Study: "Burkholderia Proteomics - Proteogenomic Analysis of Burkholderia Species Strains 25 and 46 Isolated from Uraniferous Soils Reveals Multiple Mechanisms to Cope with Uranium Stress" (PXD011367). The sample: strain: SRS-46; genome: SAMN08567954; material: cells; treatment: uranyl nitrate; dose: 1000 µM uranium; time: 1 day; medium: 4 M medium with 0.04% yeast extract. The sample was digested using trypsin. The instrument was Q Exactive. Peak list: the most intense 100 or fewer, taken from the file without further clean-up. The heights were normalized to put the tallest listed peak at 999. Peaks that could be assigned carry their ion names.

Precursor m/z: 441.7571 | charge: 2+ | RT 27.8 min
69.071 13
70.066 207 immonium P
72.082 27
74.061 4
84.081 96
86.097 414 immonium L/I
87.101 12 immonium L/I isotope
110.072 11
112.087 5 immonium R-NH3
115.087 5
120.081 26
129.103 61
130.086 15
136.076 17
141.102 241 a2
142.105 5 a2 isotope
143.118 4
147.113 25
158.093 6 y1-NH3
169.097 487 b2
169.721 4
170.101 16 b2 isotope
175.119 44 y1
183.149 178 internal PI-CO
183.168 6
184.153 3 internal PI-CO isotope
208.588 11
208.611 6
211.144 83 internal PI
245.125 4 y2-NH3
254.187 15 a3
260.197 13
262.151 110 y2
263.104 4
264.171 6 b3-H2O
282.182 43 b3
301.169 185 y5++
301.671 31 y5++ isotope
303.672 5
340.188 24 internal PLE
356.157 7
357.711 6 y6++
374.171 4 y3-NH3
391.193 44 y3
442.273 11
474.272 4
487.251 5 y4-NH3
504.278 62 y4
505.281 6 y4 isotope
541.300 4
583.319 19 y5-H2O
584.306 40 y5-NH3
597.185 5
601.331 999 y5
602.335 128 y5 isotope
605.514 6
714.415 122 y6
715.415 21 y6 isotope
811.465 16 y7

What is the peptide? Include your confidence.
APIPLESR
Confidence in the match: 0.99
Runners-up: -

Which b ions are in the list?
b2 and b3.

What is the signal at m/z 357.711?
Peak at m/z 357.711, assigned y6++: the last 6 residues (IPLESR), charge 2+.

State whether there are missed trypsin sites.
No site was missed.